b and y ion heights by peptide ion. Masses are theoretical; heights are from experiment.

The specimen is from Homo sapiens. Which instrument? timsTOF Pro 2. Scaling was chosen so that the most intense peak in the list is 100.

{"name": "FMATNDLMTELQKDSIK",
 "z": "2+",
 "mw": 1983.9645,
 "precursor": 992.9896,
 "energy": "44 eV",
 "peaks": [[350.153,100,"b3"],[1061.584,92,"y9"],[590.351,76,"y5"],[718.409,71,"y6"],[279.116,70,"b2"],[680.271,68,"b6"],[831.493,62,"y7"],[260.197,45,"y2"],[793.355,36,"b7"],[960.536,30,"y8"],[1638.750,14,"b14"],[1305.708,13,"y11"]]}

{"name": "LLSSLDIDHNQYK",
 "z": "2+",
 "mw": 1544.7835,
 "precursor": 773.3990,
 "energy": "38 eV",
 "peaks": [[689.337,100,"y5"],[1032.474,59,"y8"],[804.363,55,"y6"],[552.278,52,"y4"],[917.448,52,"y7"],[310.176,46,"y2"],[1232.591,46,"y10"],[514.324,43,"b5"],[314.207,38,"b3"],[857.461,36,"b8"],[629.350,35,"b6"],[1145.559,33,"y9"],[1319.623,33,"y11"],[994.520,27,"b9"],[742.435,16,"b7"],[1236.622,15,"b11"]]}

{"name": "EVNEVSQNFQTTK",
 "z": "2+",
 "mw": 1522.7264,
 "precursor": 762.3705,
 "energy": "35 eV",
 "peaks": [[953.469,100,"y8"],[472.204,93,"b4"],[571.272,86,"b5"],[738.378,55,"y6"],[349.208,53,"y3"],[866.437,41,"y7"],[477.267,36,"y4"],[624.335,29,"y5"],[343.161,28,"b3"],[1181.580,24,"y10"],[229.118,24,"b2"],[1052.537,23,"y9"],[248.160,20,"y2"],[658.304,19,"b6"],[1175.533,17,"b10"],[1276.580,16,"b11"],[1295.623,15,"y11"],[786.363,10,"b7"],[900.406,4,"b8"],[1047.474,4,"b9"]]}

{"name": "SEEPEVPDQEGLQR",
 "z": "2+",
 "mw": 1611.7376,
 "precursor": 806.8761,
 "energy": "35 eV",
 "peaks": [[942.464,100,"y8"],[671.288,70,"b6"],[572.220,25,"b5"],[217.082,24,"b2"],[1041.532,23,"y9"],[602.326,19,"y5"],[303.178,18,"y2"],[443.177,15,"b4"],[845.411,15,"y7"],[473.283,15,"y4"],[768.341,14,"b7"],[730.384,13,"y6"],[346.124,12,"b3"],[883.368,11,"b8"],[1197.491,11,"b11"],[1011.427,10,"b9"],[1396.670,8,"y12"],[1310.575,7,"b12"],[1267.628,7,"y11"],[1140.469,6,"b10"],[1170.575,3,"y10"]]}

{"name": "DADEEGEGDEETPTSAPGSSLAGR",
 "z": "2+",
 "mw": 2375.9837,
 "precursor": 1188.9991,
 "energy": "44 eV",
 "peaks": [[803.269,100,"b8"],[744.400,87,"y8"],[746.247,85,"b7"],[902.469,84,"y10"],[918.296,80,"b9"],[1562.561,80,"b15"],[1201.617,75,"y13"],[503.294,67,"y5"],[1277.429,43,"b12"],[815.437,41,"y9"],[1100.569,16,"y12"]]}

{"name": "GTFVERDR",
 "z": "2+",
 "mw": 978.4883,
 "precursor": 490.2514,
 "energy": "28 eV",
 "peaks": [[805.384,100,"b7"],[405.213,83,"b4"],[290.146,60,"y2"],[446.247,54,"y3"],[821.426,53,"y6"],[534.256,49,"b5"],[690.357,38,"b6"],[575.290,32,"y4"],[674.358,23,"y5"]]}

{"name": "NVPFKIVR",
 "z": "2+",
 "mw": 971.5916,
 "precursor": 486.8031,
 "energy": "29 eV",
 "peaks": [[759.488,100,"y6"],[662.435,39,"y5"],[515.366,26,"y4"],[274.187,21,"y2"],[311.171,16,"b3"],[387.271,6,"y3"],[586.335,6,"b5"],[798.487,6,"b7"]]}

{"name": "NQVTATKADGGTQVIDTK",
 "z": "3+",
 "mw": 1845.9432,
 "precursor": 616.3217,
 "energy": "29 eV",
 "peaks": [[753.394,100,"y15²⁺"],[802.928,71,"y16²⁺"],[702.870,39,"y14²⁺"],[636.813,37,"b13²⁺"],[517.262,34,"y10²⁺"],[804.446,31,"y7"],[616.828,25,"y12²⁺"],[703.398,25,"y6"],[459.748,22,"y9²⁺"],[476.271,20,"y4"],[363.187,17,"y3"],[431.237,17,"y8²⁺"],[575.340,17,"y5"],[667.352,17,"y13²⁺"],[342.177,16,"b3"],[918.489,16,"y9"],[243.109,15,"b2"],[615.310,15,"b6"],[572.783,14,"b12²⁺"],[861.468,14,"y8"],[814.442,13,"b8"],[866.957,13,"y17²⁺"],[443.225,13,"b4"],[686.347,13,"b14²⁺"],[514.262,12,"b5"],[1144.559,11,"b12"],[986.490,10,"b10"],[248.160,7,"y2"],[1043.512,6,"b11"],[1104.553,6,"y11"],[1232.648,6,"y12"],[1033.516,6,"y10"],[465.238,3,"b9²⁺"],[929.469,3,"b9"],[1333.696,3,"y13"]]}

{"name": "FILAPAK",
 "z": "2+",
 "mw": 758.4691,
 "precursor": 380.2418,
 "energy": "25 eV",
 "peaks": [[315.203,100,"y3"],[612.408,93,"y6"],[499.324,82,"y5"],[261.160,65,"b2"],[386.240,62,"y4"],[218.150,30,"y2"],[613.371,30,"b6"],[374.244,21,"b3"]]}

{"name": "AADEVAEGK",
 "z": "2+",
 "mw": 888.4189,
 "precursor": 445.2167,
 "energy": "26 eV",
 "peaks": [[747.352,100,"y7"],[632.325,40,"y6"],[503.282,36,"y5"],[404.214,31,"y4"],[818.389,26,"y8"],[333.177,22,"y3"],[486.219,21,"b5"],[686.299,20,"b7"],[387.151,18,"b4"],[258.108,16,"b3"],[204.134,15,"y2"],[557.257,8,"b6"]]}

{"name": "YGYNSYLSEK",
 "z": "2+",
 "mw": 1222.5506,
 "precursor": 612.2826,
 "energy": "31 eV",
 "peaks": [[861.378,100,"b7"],[726.367,99,"y6"],[498.198,97,"b4"],[840.410,97,"y7"],[585.230,88,"b5"],[748.294,68,"b6"],[1060.495,68,"y9"],[476.271,57,"y4"],[384.155,38,"b3"],[363.187,31,"y3"],[639.335,30,"y5"],[1003.473,13,"y8"]]}

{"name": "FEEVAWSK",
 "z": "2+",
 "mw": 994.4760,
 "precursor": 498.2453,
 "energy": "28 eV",
 "peaks": [[719.372,100,"y6"],[848.415,68,"y7"],[491.261,37,"y4"],[406.161,29,"b3"],[590.330,25,"y5"],[277.118,23,"b2"],[505.229,14,"b4"],[576.266,12,"b5"],[234.145,11,"y2"],[849.378,10,"b7"],[420.224,9,"y3"]]}

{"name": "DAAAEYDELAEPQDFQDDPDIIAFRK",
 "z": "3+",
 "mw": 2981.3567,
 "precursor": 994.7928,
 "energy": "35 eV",
 "peaks": [[329.146,100,"b4"],[621.251,88,"b6"],[659.344,87,"y11²⁺"],[790.391,80,"y13²⁺"],[1263.095,71,"y21²⁺"],[902.947,69,"y15²⁺"],[537.801,68,"y9²⁺"],[1002.987,68,"y17²⁺"],[480.287,67,"y8²⁺"],[865.321,67,"b8"],[258.108,66,"b3"],[747.488,58,"y6"],[458.188,58,"b5"],[959.567,56,"y8"],[736.278,54,"b7"],[978.405,52,"b9"],[634.404,49,"y5"],[450.282,48,"y3"],[1363.135,48,"y23²⁺"],[1074.594,45,"y9"],[521.319,43,"y4"],[1059.529,43,"y18²⁺"],[732.878,42,"y12²⁺"],[595.314,42,"y10²⁺"],[1049.442,42,"b10"],[967.468,41,"y16²⁺"],[1327.616,40,"y22²⁺"],[1181.563,37,"y20²⁺"],[1124.050,34,"y19²⁺"],[1178.485,25,"b11"],[1398.654,22,"y24²⁺"],[1464.748,20,"y12"]]}

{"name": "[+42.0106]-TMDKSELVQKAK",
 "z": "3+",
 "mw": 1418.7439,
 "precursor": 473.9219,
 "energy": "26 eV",
 "peaks": [[573.330,100,"y10²⁺"],[474.303,77,"y4"],[734.303,68,"b6"],[638.850,46,"y11²⁺"],[346.245,41,"y3"],[573.372,40,"y5"],[451.769,37,"y8²⁺"],[287.190,36,"y5²⁺"],[686.456,29,"y6"],[1030.625,27,"y9"],[515.816,25,"y9²⁺"],[605.260,24,"b5"],[637.326,20,"b11²⁺"],[815.499,20,"y7"],[601.808,19,"b10²⁺"],[946.455,15,"b8"],[1145.652,14,"y10"],[902.531,12,"y8"],[847.387,4,"b7"]]}